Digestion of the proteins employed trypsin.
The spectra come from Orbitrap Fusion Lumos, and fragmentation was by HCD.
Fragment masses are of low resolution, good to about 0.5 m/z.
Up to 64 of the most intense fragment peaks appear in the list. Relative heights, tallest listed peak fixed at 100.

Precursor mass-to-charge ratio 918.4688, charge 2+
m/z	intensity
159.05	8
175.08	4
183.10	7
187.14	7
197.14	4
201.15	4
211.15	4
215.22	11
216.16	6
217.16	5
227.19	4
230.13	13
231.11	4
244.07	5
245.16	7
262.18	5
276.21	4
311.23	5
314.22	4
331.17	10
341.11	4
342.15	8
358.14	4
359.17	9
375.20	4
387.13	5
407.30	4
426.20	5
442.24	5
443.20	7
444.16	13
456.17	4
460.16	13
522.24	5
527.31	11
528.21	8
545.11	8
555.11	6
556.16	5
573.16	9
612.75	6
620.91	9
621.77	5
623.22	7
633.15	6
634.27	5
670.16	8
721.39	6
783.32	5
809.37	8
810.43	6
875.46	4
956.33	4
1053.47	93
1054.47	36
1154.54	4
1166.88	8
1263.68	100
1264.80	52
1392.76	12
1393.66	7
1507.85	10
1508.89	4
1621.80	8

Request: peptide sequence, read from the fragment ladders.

Charge 2+ and m/z 918.4688 put the neutral mass of the precursor at 1834.923 Da.

Take water plus a proton (19.018) as the start and read the y series from the C-terminus:
y1 175.08: +156.06 = R
y2 262.18: +87.10 = S
y3 375.20: +113.02 = L/I
y4 522.24: +147.04 = F
y5 623.22: +100.98 = T
y6 809.37: +186.15 = W
y7 956.33: +146.96 = F
y8 1053.47: +97.14 = P
y9 1166.88: +113.41 = L/I
y10 1263.68: +96.80 = P
y11 1392.76: +129.08 = E
y12 1507.85: +115.09 = D
y13 1621.80: +113.95 = N
Spacing between the final y ion and MH+: 214.13 = a gap that fits D + V, or L/I + T (order open)

b series read N-terminus first; origin at a proton (1.007):
b2 215.22: +214.21 = a gap that fits D + V, or L/I + T (order open)
b4 444.16: +228.94 = a gap that fits D + N, or K/Q + T (order open)
b5 573.16: +129.00 = E
b6 670.16: +97.00 = P
b7 783.32: +113.16 = L/I

Together the steps give [gap 214.21]NDEPLPFWTFLSR, with each open stretch written as its mass. Each L may be isoleucine.

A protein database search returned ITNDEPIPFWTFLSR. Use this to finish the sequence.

IT weighs 214.132, for the gap of 214.21.
Peptide mass: 1834.925 Da (calculated).

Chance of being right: 0.99
Labelled peaks:
y1+ 175.08
y2+ 262.18
y3+ 375.20
y4+ 522.24
y5+ 623.22
y6+ 809.37
y7+ 956.33
y8+ 1053.47
y8++ 527.31
y9+ 1166.88
y10+ 1263.68
y11+ 1392.76
y12+ 1507.85
y13+ 1621.80
b2+ 215.22
b4+ 444.16
b5+ 573.16
b6+ 670.16
b7+ 783.32
y2-H2O+ 244.07
y2-NH3+ 245.16
y3-NH3+ 358.14
b2-H2O+ 197.14
b3-H2O+ 311.23
b4-H2O+ 426.20
b5-H2O+ 555.11
a2+ 187.14
a5+ 545.11
imm(W) 159.05
y8+ iso1 1054.47
y10+ iso1 1264.80
y11+ iso1 1393.66
y12+ iso1 1508.89